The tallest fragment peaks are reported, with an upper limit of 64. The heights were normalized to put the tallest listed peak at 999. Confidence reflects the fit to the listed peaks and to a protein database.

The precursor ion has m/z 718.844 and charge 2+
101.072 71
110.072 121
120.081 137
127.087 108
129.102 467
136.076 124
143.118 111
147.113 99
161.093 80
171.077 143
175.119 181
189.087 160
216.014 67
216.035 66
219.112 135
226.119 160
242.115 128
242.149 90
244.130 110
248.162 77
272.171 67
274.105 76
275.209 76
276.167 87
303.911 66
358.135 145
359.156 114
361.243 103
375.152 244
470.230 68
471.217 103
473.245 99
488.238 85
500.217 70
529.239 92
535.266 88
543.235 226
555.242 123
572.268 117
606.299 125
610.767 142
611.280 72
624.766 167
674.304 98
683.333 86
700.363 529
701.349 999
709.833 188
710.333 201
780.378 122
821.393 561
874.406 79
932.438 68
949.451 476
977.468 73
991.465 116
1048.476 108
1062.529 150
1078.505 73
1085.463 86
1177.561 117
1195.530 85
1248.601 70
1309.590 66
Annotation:
| m/z | ion |
|---|---|
| 101.072 | imm(Q) |
| 161.093 | a2 |
| 171.077 | b2-H2O |
| 175.119 | y1 |
| 189.087 | b2 |
| 242.115 | b3-H2O |
| 274.105 | int. SAD |
| 276.167 | y2 |
| 375.152 | b4 |
| 470.230 | b5-H2O |
| 488.238 | b5 |
| 535.266 | y4 |
| 606.299 | y5 |
| 709.833 | parent-H2O++ |
| 710.333 | parent-NH3++ |
| 821.393 | y7 |
| 949.451 | y8 |
| 1062.529 | y9 |
| 1177.561 | y10 |
| 1248.601 | y11 |
Ranking:
- TSADLQTNAC(cam)VTR [0.99]
Modifications: carbamidomethylation on C10
Explained intensity: 35%
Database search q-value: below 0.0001
Protein: Arsenite methyltransferase (As3mt, Q91WU5)
Location: 24-36
Species: Mus musculus
Precursor neutral mass: 1435.673 Da
Residues whose order the peaks leave open: T1-S2, T7-N8, C10-V11

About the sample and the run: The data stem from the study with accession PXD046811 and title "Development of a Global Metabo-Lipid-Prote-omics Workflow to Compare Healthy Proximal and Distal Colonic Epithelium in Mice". The sample derives from Mus musculus. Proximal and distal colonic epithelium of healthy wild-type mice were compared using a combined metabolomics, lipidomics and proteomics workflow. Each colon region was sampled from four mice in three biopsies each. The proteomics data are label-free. Experimental condition: genotype: wild type; health: healthy. Digested with trypsin. Recorded with HCD fragmentation (instrument: Q Exactive HF-X).